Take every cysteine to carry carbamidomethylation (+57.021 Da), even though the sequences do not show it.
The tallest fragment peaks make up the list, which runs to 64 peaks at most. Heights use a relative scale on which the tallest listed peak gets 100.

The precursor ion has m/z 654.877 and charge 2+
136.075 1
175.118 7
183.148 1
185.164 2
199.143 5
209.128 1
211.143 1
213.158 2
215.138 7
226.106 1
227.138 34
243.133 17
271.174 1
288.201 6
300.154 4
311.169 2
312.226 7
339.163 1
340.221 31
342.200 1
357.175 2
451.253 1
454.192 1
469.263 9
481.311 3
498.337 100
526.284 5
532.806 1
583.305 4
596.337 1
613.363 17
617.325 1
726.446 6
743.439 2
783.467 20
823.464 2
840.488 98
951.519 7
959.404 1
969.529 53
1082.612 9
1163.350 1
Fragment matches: 175.12 is y1, 288.20 is y2, 498.34 is y4, 613.36 is y5, 726.45 is y6, 783.47 is y7, 840.49 is y8, 969.53 is y9, 1082.61 is y10, 227.14 is b2, 340.22 is b3, 469.26 is b4, 526.28 is b5, 583.31 is b6, 271.17 is y2-17, 481.31 is y4-17, 596.34 is y5-17, 823.46 is y8-17, 951.52 is y9-18, 532.81 is y10-18^2, 209.13 is b2-18, 451.25 is b4-18, 199.14 is a2, 312.23 is a3, 183.15 is int PI-28, 185.16 is int VL-28, 211.14 is int PI, 213.16 is int VL, 215.14 is int LE-28, 243.13 is int LE, 300.15 is int LEG, 342.20 is int VLE, 357.18 is int LEGG
Proposed peptide: (fo)-VVLEGGIDPILR
ID confidence: 90%
Mods: formylation on the N-terminus
Formula: C59H101N15O18
Theoretical neutral mass: 1307.7449 Da
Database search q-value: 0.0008
From protein: Myeloperoxidase (Mpo, P11247)
Observed mass: 1307.739 Da
Order not shown by the fragments: V1-V2, P9-I10

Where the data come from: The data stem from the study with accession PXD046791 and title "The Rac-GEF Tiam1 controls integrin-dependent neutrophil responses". The sample originates from Mus musculus. The digesting enzyme was trypsin. Peptides were fragmented with HCD and the spectra were recorded on Orbitrap Fusion Lumos.